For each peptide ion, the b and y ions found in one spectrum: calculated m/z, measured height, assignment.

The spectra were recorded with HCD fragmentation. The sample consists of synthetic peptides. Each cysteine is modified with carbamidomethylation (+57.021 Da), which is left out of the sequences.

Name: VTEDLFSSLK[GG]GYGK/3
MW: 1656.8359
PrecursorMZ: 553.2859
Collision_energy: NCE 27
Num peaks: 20
147.113 360 y1
201.123 669 b2
204.134 370 y2
367.198 80 y3
390.224 80 y6++
424.219 599 y4
433.740 70 y7++
477.256 160 y8++
550.790 180 y9++
558.277 120 b5
664.846 210 y11++
666.357 549 y5
729.367 569 y12++
779.441 290 y6
779.891 769 y13++
866.473 410 y7
953.505 999 y8
1100.573 480 y9
1213.658 100 y10
1328.684 110 y11

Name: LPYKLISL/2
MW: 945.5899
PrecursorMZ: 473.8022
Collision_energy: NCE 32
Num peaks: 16
132.102 210 y1
211.144 80 b2
219.134 380 y2
308.197 20 b5++
332.218 20 y3
374.207 20 b3
408.255 50 b7++
417.260 999 y7++
445.302 20 y4
502.302 340 b4
573.397 140 y5
615.386 340 b5
728.471 60 b6
736.460 280 y6
815.503 60 b7
833.513 190 y7

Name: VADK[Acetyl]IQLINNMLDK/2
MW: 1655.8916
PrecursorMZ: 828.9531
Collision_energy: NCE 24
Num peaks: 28
147.113 60 y1
171.113 50 b2
262.140 160 y2
286.140 160 b3
375.224 120 y3
456.245 420 b4
506.264 70 y4
569.329 380 b5
620.307 90 y5
686.387 70 y11++
697.388 170 b6
698.387 30 b12++
734.350 549 y6
743.900 120 y12++
779.419 40 y13++
810.472 260 b7
847.434 509 y7
923.556 170 b8
960.518 440 y8
1037.599 30 b9
1088.577 999 y9
1151.642 30 b10
1201.661 400 y10
1282.682 60 b11
1371.766 30 y11
1395.766 30 b12
1486.793 50 y12
1510.793 20 b13

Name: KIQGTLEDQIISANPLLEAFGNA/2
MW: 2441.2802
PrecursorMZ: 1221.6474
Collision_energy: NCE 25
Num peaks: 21
261.119 70 y3
370.245 100 b3
408.188 410 y4
479.225 380 y5
608.267 450 y6
641.398 90 b6
721.352 220 y7
861.475 210 b16++
885.468 120 b8
931.488 649 y9
982.539 579 b18++
1013.526 230 b9
1018.057 999 b19++
1045.531 370 y10
1091.591 420 b20++
1126.610 480 b10
1177.124 320 b22++
1203.600 619 y12
1239.694 759 b11
1316.684 180 y13
1397.763 190 b13

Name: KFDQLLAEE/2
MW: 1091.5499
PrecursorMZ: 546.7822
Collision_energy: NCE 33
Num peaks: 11
148.060 999 y1
277.103 161 y2
316.674 46 b5++
348.140 115 y3
391.198 92 b3
461.224 23 y4
519.256 184 b4
632.340 723 b5
745.424 539 b6
816.461 494 b7
945.504 253 b8